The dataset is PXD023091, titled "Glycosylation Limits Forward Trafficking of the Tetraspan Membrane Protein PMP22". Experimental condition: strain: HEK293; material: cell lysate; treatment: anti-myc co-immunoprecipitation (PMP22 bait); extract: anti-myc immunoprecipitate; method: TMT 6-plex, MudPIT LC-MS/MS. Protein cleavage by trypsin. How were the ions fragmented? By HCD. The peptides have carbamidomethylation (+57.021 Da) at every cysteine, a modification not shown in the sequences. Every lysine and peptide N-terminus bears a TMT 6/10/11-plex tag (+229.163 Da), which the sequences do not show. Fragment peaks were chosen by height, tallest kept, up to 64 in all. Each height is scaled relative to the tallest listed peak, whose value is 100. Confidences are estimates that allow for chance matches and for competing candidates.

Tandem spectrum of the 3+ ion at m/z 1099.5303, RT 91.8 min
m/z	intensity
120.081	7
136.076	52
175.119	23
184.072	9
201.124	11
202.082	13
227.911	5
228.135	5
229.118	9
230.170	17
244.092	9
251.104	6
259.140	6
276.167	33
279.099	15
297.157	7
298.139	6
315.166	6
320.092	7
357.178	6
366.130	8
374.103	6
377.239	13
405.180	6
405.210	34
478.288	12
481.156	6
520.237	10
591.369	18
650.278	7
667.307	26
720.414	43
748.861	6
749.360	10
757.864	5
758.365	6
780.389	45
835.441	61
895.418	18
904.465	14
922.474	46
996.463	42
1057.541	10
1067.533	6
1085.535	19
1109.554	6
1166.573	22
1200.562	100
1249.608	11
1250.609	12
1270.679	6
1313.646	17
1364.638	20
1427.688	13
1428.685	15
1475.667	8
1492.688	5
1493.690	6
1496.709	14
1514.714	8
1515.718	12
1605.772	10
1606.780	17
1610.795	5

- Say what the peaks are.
  175.119 -> y1, 276.167 -> y2, 405.210 -> y3, 520.237 -> y4, 667.307 -> y5, 780.389 -> y6, 895.418 -> y7, 996.463 -> y8, 1109.554 -> y9, 1166.573 -> y10, 377.239 -> b1, 478.288 -> b2, 591.369 -> b3, 720.414 -> b4, 835.441 -> b5, 922.474 -> b6, 1085.535 -> b7, 1200.562 -> b8, 1313.646 -> b9, 1427.688 -> b10, 1514.714 -> b11, 259.140 -> y2-NH3, 650.278 -> y5-NH3, 1249.608 -> y11-CH4SO, 1364.638 -> y12-CH4SO, 1492.688 -> y13-CH4SO, 1605.772 -> y14-CH4SO, 904.465 -> b6-H2O, 1067.533 -> b7-H2O, 1496.709 -> b11-H2O, 1057.541 -> a7, 184.072 -> internal NS-H2O, 201.124 -> internal SI, 202.082 -> internal NS, 228.135 -> internal LN, 229.118 -> internal DL, 244.092 -> internal QD, 251.104 -> internal SY, 279.099 -> internal YD, 297.157 -> internal LNS-H2O, 315.166 -> internal LNS, 320.092 -> internal DM(+15.99)G, 357.178 -> internal LQD, 366.130 -> internal DSY, 481.156 -> internal DSYD, 120.081 -> imm F, 136.076 -> imm Y, 230.170 -> intact tag, 1250.609 -> y11-CH4SO M+1, 1428.685 -> b10 M+1, 1493.690 -> y13-CH4SO M+1, 1515.718 -> b11 M+1, 1606.780 -> y14-CH4SO M+1

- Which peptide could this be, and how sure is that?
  {"FTLEDSYDLNSILQDM(+15.99)GITDIFDETR": 0.99}

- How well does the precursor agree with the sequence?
  The deviation from the calculated m/z of 1099.5288 is +1.4 ppm.